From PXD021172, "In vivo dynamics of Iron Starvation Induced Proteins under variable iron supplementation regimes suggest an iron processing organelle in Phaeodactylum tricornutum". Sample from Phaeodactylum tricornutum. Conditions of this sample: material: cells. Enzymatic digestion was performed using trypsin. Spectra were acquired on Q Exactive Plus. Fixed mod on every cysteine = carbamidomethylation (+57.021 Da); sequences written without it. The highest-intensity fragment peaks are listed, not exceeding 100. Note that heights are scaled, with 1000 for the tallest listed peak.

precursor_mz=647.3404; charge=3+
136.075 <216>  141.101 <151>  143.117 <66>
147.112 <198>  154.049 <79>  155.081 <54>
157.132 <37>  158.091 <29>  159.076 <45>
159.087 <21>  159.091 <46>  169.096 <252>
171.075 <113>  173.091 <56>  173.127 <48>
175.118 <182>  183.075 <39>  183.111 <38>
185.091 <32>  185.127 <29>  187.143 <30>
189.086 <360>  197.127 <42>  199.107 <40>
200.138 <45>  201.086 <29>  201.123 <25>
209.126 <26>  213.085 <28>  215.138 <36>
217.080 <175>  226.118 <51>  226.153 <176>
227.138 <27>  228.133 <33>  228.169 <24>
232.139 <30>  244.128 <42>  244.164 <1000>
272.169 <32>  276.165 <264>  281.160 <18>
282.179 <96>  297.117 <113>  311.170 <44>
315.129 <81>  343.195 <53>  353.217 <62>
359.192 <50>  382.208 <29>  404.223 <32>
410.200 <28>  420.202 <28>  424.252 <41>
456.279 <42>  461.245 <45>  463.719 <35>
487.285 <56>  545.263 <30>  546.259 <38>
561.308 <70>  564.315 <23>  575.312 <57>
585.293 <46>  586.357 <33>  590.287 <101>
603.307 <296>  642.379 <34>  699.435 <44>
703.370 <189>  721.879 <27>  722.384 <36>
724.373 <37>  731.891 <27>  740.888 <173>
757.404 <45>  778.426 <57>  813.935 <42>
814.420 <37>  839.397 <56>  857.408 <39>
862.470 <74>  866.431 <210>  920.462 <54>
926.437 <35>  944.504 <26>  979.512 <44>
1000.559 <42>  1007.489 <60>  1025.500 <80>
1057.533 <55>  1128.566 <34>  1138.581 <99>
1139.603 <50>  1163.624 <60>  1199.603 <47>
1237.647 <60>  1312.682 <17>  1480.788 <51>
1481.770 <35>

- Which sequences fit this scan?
  SEPAIAAHYDSVLVKDPK
Posterior probability: 0.99
Lower-ranked matches: none found

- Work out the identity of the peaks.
  y(2): 244.164
a(2): 189.086
imm(Y): 136.075
y(1): 147.112
y(2)-H2O: 226.153
b(2): 217.080
internal PAI: 282.179
y(16)++: 862.470
internal PAIAAH: 561.308
internal PAIA: 353.217
y(10): 1163.624
y(14)++: 778.426
y(16)+++: 575.312
y(4): 487.285
internal VKD: 343.195
y(3): 359.192
y(6): 699.435
internal LVKD: 456.279
y(15)++: 813.935
y(9): 1000.559
internal PAIAA: 424.252
y(13)++ isotope: 722.384
y(5): 586.357
y(13)++: 721.879
y(2)-NH3: 227.138